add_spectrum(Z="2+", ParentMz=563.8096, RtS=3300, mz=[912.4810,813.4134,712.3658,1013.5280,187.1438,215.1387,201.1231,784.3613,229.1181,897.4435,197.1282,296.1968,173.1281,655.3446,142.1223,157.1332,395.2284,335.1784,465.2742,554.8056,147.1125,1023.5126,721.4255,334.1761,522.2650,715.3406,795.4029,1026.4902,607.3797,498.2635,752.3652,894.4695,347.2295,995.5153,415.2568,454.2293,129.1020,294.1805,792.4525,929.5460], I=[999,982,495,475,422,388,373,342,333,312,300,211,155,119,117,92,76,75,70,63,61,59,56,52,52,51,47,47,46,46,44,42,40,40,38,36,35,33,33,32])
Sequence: ITVTGPYTFK - 99%
Modifications: none; Elemental formula: C54H83N11O15; Precursor neutral mass: 1125.605 Da
Peak labels: 147.11 y1, 294.18 y2, 395.23 y3, 655.34 y5, 712.37 y6, 813.41 y7, 912.48 y8, 1013.53 y9, 215.14 b2, 415.26 b4, 129.10 y1-H2O, 795.40 y7-H2O, 894.47 y8-H2O, 995.52 y9-H2O, 498.26 y9-H2O^2+, 197.13 b2-H2O, 296.20 b3-H2O, 187.14 a2, 554.81 prec-H2O^2+, 173.13 internal-TV-CO, 201.12 internal-TV

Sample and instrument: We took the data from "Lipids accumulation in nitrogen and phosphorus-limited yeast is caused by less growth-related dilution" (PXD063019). The study covers Yarrowia lipolytica and Rhodotorula toruloides. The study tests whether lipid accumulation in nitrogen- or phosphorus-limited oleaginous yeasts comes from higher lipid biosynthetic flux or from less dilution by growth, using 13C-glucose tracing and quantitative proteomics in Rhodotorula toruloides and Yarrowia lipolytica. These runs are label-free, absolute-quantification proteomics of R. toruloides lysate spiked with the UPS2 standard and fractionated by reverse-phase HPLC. Cleavage enzyme: trypsin. The technique used to fragment the peptides was HCD.